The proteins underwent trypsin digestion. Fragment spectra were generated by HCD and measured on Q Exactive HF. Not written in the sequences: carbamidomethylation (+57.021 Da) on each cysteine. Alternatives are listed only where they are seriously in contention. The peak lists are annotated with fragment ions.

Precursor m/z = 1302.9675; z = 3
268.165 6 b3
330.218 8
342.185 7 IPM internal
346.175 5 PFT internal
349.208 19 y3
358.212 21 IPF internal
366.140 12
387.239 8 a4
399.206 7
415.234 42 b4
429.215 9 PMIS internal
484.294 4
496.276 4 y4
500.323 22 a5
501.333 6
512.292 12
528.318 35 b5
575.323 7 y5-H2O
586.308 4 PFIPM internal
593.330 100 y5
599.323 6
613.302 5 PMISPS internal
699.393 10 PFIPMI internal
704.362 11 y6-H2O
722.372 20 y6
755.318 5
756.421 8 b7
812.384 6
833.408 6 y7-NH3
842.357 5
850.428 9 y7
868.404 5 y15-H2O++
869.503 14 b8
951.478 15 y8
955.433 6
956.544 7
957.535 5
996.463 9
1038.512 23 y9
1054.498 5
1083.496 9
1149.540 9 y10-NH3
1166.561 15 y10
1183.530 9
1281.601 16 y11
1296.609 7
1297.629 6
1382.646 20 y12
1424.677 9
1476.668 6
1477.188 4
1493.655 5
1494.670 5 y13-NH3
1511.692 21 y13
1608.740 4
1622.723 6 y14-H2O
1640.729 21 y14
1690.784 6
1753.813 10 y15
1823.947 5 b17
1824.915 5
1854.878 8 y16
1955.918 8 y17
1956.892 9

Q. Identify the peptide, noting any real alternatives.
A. GIPFIPMISPSPSQEELQTTLEETDQSTQEPFTTK
Confidence in the match: 99%
Not ruled out: n/a

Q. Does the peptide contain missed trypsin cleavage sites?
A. None were missed.

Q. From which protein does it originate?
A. Target of Nesh-SH3 (ABI3BP, Q7Z7G0), residues 602 to 636.